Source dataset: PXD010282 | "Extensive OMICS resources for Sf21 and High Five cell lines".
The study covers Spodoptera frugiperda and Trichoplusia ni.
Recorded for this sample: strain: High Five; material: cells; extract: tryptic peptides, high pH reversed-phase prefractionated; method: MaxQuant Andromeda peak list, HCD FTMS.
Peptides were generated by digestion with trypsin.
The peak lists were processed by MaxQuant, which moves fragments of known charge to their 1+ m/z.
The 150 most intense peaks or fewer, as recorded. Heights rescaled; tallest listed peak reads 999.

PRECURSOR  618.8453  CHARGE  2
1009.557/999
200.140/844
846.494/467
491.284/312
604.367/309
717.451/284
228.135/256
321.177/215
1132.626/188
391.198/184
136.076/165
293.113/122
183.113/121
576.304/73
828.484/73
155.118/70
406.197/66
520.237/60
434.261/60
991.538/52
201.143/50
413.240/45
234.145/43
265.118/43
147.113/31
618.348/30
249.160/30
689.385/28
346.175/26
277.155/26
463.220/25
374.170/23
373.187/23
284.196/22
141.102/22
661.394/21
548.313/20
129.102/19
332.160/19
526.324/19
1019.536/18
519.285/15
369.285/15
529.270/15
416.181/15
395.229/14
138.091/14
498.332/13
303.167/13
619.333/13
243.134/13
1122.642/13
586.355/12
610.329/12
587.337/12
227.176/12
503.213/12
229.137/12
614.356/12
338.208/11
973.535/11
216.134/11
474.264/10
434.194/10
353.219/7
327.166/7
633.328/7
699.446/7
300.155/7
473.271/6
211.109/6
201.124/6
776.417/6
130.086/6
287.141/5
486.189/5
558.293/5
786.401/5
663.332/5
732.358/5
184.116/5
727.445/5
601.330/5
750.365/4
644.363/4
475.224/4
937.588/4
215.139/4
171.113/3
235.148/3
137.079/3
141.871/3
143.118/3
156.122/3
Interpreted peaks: [(129.102, "y1-H2O"), (130.086, "y1-NH3"), (136.076, "imm(Y)"), (137.079, "imm(Y) isotope"), (143.118, "internal-LG-CO"), (147.113, "y1"), (171.113, "internal-LG"), (183.113, "internal-IS-H2O"), (184.116, "internal-IS-H2O isotope"), (200.140, "a2"), (201.124, "internal-IS"), (201.143, "a2 isotope"), (211.109, "b2-NH3"), (215.139, "internal-EI-CO"), (216.134, "y2-H2O"), (227.176, "internal-IL"), (228.135, "b2"), (229.137, "b2 isotope"), (234.145, "y2"), (235.148, "y2 isotope"), (243.134, "internal-EI"), (249.160, "internal-LY-CO"), (265.118, "internal-YE-CO"), (277.155, "internal-LY"), (284.196, "internal-ILG"), (293.113, "internal-YE"), (303.167, "y3-H2O"), (321.177, "y3"), (373.187, "b3-H2O"), (374.170, "b3-NH3"), (391.198, "b3"), (406.197, "internal-LYE"), (413.240, "internal-EILG"), (434.261, "y4"), (473.271, "y5-H2O"), (491.284, "y5"), (503.213, "b4-NH3"), (519.285, "internal-LYEI"), (520.237, "b4"), (586.355, "y6-H2O"), (587.337, "y6-NH3"), (604.367, "y6"), (610.329, "precursor-NH3++"), (633.328, "b5"), (699.446, "y7-H2O"), (717.451, "y7"), (786.401, "b7-NH3"), (828.484, "y8-H2O"), (846.494, "y8"), (991.538, "y9-H2O"), (1009.557, "y9"), (1122.642, "y10")]
Match: NLYEILGISSK (confident, 99%)
PTMs: none; Matched intensity: 87%; Cleavages seen: 10 of 10; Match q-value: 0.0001; Species: Trichoplusia ni; Precursor neutral mass: 1235.676 Da; Order not shown by the fragments: none